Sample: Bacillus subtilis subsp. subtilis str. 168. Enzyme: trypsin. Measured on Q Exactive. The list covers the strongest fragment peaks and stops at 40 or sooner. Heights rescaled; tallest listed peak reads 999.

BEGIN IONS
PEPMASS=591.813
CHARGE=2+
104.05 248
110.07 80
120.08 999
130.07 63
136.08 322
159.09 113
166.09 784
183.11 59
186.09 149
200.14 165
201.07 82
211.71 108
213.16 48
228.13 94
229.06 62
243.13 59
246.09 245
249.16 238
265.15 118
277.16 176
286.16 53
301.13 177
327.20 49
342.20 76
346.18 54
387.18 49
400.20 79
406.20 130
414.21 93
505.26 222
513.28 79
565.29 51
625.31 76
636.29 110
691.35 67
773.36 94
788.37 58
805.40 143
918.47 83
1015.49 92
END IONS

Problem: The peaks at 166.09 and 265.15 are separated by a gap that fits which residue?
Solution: A gap of 99.06 fits valine (V), residue mass 99.07.

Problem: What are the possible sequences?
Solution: YLEVWNLVF
Conf.: 0.99

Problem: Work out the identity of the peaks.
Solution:
mz,ion
166.09,y1+
265.15,y2+
277.16,b2+
406.20,b3+
505.26,b4+
691.35,b5+
805.40,b6+
918.47,b7+
788.37,b6-NH3+
249.16,a2+
200.14,int. NL-CO
213.16,int. LV
228.13,int. NL
243.13,int. LE
286.16,int. VW
301.13,int. WN
327.20,int. NLV
342.20,int. LEV
400.20,int. VWN
414.21,int. WNL
513.28,int. VWNL
120.08,imm. F
136.08,imm. Y
159.09,imm. W

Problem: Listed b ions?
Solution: b2, b3, b4, b5, b6 and b7.

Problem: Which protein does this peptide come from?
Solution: Alanine--tRNA ligase (alaS, O34526), residues 198 to 206.

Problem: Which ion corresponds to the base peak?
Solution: For m/z 120.08, the assignment is imm. F: the immonium ion of phenylalanine.